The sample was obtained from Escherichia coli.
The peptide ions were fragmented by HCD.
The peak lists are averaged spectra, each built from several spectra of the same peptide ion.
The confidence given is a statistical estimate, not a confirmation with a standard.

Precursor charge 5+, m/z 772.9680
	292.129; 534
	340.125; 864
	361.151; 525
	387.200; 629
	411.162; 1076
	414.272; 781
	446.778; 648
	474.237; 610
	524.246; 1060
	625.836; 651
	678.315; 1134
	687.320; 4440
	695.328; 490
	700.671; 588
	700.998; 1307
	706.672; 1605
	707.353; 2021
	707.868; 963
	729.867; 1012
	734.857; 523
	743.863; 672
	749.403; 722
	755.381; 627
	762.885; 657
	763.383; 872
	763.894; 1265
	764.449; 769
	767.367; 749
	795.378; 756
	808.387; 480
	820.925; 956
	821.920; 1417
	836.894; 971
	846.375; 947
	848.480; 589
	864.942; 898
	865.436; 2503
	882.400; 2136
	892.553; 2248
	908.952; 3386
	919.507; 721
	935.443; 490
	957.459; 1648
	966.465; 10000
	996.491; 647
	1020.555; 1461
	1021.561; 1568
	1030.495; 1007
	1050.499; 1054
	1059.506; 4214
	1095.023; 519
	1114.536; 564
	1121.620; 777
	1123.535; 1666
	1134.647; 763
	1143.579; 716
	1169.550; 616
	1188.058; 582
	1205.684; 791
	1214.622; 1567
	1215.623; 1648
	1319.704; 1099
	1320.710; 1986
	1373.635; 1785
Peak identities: 414.272 y4 | 764.449 y7 | 892.553 y8 | 446.778 y8 2+ | 1121.620 y11 | 625.836 y12 2+ | 821.920 y15 2+ | 865.436 y16 2+ | 908.952 y17 2+ | 966.465 y18 2+ | 1059.506 y19 2+ | 706.672 y19 3+ | 1095.023 y20 2+ | 1123.535 y21 2+ | 1188.058 y22 2+ | 292.129 b3 | 1030.495 b11 | 1143.579 b12 | 1373.635 b14 | 687.320 b14 2+ | 743.863 b15 2+ | 808.387 b16 2+ | 836.894 b17 2+ | 762.885 y14-NH3 2+ | 957.459 y18-H2O 2+ | 1050.499 y19-H2O 2+ | 1114.536 y21-H2O 2+ | 361.151 b4-H2O | 474.237 b5-H2O | 678.315 b14-H2O 2+ | 734.857 b15-H2O 2+ | 763.383 y14-NH3 2+ M+1 | 763.894 y14-NH3 2+ M+2
Rank 1: FGSSISGSHVAIDDIEGAWN(+0.98)SSTQYEGGN(+0.98)KGHRPAVK
Probability: 0.99
Mods: deamidation on N20 and deamidation on N29
Molecular formula: C166H250N48O59
Calculated monoisotopic mass: 3859.8038 Da
Explained intensity: 62%
Order taken from the database: F1-S3, S4-A11, T23-Y25, G27-N29, G31-R33, P34-K37